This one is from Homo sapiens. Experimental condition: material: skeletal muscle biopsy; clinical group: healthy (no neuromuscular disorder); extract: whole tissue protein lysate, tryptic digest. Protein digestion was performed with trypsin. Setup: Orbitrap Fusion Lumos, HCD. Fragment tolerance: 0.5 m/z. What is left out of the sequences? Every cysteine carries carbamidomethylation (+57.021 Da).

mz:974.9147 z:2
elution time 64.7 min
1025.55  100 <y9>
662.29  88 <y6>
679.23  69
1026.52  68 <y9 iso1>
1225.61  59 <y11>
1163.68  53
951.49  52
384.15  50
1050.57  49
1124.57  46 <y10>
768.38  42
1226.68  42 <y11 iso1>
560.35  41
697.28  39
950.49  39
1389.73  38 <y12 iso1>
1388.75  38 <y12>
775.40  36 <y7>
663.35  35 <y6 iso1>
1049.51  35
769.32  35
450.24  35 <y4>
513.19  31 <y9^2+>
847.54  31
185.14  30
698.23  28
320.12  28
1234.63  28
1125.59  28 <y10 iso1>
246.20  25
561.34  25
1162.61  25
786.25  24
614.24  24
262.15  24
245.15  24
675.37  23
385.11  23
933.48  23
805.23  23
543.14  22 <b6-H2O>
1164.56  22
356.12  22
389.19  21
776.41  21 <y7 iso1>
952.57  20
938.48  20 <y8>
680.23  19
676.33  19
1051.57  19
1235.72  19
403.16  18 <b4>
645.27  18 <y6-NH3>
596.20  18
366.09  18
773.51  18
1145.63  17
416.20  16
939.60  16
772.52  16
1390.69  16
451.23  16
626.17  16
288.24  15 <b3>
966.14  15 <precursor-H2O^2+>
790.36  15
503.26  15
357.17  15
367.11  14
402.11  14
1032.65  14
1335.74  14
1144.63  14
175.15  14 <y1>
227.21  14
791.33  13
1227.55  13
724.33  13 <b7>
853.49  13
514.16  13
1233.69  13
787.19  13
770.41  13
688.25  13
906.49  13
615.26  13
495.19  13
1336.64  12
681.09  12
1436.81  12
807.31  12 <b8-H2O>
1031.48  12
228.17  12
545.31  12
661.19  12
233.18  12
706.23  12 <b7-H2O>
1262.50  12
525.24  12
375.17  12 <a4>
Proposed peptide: DN[Deamidated]GDGTYTVSYLPDMSGR - 90%
Chemical formula: C81H121N21O33S | Monoisotopic mass: 1947.8156 Da | Error: -0.4 ppm | Bond coverage: 11 of 17 | Taxon: Homo sapiens